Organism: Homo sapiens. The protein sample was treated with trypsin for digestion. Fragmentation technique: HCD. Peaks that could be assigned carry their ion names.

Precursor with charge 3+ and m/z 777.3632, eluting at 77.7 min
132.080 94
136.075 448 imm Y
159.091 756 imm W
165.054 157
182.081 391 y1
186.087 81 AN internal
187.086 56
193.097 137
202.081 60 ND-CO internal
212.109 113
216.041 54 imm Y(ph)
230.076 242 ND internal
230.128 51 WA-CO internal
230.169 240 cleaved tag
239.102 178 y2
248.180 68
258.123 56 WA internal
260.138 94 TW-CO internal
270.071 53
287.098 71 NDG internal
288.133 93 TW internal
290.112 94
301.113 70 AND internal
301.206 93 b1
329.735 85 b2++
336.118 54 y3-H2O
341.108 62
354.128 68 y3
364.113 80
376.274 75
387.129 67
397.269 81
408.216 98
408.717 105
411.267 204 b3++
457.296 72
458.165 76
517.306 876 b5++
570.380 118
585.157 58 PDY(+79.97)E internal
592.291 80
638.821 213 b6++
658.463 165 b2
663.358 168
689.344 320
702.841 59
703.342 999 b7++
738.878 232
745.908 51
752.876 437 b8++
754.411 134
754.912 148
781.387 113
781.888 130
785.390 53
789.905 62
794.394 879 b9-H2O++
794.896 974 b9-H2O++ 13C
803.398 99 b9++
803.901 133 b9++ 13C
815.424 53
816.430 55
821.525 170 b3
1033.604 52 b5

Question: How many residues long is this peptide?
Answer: 15 amino acid residues.

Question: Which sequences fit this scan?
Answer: (+229.16)-AK(+229.16)YPDY(+79.97)EVTWANDGY
Probability correct: 99%

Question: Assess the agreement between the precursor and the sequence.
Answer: With a calculated m/z of 777.3643, the error comes to -1.4 ppm.